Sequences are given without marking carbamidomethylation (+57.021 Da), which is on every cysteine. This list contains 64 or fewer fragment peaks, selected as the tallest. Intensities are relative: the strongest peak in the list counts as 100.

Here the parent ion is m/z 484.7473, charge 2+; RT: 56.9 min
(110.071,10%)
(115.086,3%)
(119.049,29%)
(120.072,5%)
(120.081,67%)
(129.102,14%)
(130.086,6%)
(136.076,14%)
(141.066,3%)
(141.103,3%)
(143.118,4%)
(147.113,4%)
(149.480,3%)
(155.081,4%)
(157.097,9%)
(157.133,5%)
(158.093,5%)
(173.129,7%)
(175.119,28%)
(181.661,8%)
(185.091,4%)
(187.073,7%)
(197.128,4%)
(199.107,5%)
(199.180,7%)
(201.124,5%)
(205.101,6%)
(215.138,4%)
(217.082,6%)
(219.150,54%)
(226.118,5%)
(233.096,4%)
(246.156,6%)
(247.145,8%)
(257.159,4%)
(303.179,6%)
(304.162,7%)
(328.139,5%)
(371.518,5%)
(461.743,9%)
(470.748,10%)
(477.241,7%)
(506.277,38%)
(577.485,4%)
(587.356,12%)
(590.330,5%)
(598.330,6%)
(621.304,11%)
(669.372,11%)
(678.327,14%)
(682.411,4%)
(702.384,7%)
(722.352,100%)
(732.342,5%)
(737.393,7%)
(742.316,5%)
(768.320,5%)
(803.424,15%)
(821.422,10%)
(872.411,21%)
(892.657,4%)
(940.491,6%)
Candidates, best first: {"FVTDTMVR": 0.99}
Modified residues: none | Error: +0.4 ppm | Cleavages seen: 5 of 7 | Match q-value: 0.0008 | From protein: Multidomain regulatory protein Rv1364c (Rv1364c, P9WLZ7) | Location: 531-538 | Observed mass: 967.480 Da
Ions assigned:
  722.352 y6+
  120.081 imm(F)
  219.150 a2+
  506.277 y4+
  175.119 y1+
  621.304 y5+
  821.422 y7+
  247.145 b2+
  173.129 VT-CO internal
  205.101 TM-CO internal
  217.082 TD internal
  201.124 VT internal
  158.093 y1-NH3+
  233.096 TM internal
  257.159 y2-NH3+
Looks chimeric with: SPELSHTDGLIER, 3+, precursor 485.25. Ions: b2+ 185.091, y2+ 304.162, y5+ 587.356, y6+ 702.384, y7+ 803.424, y8+ 940.491

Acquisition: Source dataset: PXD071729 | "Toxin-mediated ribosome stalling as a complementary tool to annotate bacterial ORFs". The sample was prepared from Mycobacterium tuberculosis H37Rv. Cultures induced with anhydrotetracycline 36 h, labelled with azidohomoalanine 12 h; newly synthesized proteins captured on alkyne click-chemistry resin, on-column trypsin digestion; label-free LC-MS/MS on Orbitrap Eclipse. Cleavage enzyme: trypsin. MS instrument: Orbitrap Eclipse.